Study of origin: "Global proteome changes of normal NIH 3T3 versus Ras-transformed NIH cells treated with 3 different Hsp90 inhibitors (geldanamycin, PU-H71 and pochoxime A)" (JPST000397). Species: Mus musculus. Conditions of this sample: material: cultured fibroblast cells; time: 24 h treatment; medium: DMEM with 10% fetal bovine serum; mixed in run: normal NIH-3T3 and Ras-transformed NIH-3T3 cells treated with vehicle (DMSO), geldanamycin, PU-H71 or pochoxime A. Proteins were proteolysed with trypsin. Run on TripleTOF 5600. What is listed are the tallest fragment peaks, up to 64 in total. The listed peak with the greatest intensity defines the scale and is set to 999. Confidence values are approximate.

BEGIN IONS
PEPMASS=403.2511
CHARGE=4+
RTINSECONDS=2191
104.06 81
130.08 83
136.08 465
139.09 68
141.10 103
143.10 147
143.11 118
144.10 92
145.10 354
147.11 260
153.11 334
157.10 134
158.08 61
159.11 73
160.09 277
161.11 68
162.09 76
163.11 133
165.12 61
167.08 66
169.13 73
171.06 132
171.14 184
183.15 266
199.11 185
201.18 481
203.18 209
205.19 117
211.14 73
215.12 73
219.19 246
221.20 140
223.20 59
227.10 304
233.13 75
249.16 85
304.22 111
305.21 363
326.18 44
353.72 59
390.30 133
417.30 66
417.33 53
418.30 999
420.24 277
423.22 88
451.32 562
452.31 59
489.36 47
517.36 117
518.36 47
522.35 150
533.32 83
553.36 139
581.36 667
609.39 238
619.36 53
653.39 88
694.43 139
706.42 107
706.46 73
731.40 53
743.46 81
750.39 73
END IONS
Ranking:
1. [+304.2054]-IVPEITAMK[+304.2054] | leaning
Neutral mass: 1608.975 Da
Matched peaks: 305.21 [intact tag], 390.30 [a1], 418.30 [b1], 451.32 [y1], 489.36 [a2], 517.36 [b2], 653.39 [y3], 743.46 [b4]